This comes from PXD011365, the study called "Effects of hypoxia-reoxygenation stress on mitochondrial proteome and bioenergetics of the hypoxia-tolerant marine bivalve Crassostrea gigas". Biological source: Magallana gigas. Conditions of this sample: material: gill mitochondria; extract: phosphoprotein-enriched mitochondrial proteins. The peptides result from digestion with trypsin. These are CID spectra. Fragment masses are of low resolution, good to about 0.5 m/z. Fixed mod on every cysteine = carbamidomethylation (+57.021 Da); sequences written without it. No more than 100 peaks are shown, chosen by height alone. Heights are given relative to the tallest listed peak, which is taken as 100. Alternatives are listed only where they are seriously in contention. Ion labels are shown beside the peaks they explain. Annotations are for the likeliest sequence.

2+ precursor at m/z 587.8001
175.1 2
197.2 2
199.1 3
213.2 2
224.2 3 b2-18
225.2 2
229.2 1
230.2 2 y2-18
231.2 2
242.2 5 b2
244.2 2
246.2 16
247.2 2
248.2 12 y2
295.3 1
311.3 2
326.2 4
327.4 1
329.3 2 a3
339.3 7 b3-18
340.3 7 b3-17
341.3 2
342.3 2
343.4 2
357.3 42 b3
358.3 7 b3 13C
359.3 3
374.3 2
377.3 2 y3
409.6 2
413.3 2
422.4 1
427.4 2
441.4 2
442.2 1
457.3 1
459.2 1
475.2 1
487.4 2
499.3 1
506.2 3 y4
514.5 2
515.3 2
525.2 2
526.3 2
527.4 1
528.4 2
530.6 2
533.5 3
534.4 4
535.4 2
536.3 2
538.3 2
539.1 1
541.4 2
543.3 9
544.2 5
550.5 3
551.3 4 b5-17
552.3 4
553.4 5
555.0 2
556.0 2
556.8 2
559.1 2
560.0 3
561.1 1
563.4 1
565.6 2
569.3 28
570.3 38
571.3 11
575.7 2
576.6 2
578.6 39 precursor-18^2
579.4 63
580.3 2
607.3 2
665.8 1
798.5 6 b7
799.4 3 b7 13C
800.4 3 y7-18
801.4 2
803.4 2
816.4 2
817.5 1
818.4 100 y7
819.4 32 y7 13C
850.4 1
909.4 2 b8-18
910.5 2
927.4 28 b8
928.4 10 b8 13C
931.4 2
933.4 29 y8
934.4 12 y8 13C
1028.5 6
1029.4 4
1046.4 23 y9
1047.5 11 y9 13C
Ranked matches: {"KLDPNTEETK": "firm"}
PTMs: none | Elemental formula: C49H83N13O20 | Precursor mass error: -1.8 ppm | Matched intensity: 56% | Bond coverage: 6 of 9 | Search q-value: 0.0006